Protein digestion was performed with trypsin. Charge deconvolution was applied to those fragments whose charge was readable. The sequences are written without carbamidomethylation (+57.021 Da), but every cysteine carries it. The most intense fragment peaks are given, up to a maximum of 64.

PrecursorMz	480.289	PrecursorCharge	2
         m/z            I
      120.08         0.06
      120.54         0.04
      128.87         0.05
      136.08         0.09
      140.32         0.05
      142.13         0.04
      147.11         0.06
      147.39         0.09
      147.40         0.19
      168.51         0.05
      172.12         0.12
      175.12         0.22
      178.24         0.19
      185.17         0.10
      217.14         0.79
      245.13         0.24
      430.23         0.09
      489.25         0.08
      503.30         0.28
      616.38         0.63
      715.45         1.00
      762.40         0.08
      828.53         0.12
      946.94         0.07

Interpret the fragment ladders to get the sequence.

For precursor m/z 480.289 and charge 2+: neutral mass 958.563 Da.

y ladder as read from the C-terminus, with water plus a proton (19.018) as the base:
y1 175.12: +156.10 = R
y 503.30: +328.18 = a stretch of undetermined residues
y 616.38: +113.08 = L/I
y 715.45: +99.07 = V
y 828.53: +113.08 = L/I
The last y ion falls 131.04 short of MH+, which corresponds to M

From these steps alone: MLVL<328.18>R. L = Leu or Ile.

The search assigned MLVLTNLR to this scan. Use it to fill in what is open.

Gap 328.18 -> TNL (328.175)
Its calculated mass is 958.563 Da, and the precursor gives 958.563.

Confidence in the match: near certain
Peak identities:
- y6, 715.45
- a2, 217.14
- y5, 616.38
- y4, 503.30
- b2, 245.13
- y1, 175.12
- y7, 828.53